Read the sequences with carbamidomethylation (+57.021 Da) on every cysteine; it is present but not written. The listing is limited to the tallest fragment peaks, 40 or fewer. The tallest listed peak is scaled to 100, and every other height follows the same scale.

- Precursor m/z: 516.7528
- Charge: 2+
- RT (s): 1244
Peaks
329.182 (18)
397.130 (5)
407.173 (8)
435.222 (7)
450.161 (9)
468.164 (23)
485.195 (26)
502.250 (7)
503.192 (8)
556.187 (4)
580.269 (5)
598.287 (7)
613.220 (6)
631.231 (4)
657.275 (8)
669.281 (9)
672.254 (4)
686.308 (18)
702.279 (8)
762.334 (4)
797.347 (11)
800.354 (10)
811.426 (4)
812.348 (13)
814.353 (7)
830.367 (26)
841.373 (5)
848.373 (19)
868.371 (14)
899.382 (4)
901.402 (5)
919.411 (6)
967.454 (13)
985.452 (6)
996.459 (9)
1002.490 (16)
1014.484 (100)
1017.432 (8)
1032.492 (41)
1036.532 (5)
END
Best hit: LASYIDQAK plus an aluminium ion in place of three protons (+23.958 Da), site not determined
Confidence: strong, 90%
Next best: -
Measured neutral mass: 1031.491 Da
Peak assignments:
y3-NH3+: 329.182
b4+: 435.222
y4-NH3+: 468.164
y4+: 485.195
y5-H2O+: 580.269
y5+: 598.287
b6-H2O+: 669.281
b7-H2O+: 797.347
y7-H2O+: 830.367
y7+: 848.373
b8-H2O+: 868.371
y8-H2O+: 901.402
y8+: 919.411
precursor+: 1032.492

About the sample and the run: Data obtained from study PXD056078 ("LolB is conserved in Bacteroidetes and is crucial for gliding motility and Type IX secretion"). The analysed material came from Flavobacterium johnsoniae. Enzyme used for proteolysis: trypsin. Tandem mass spectra were obtained on timsTOF Pro.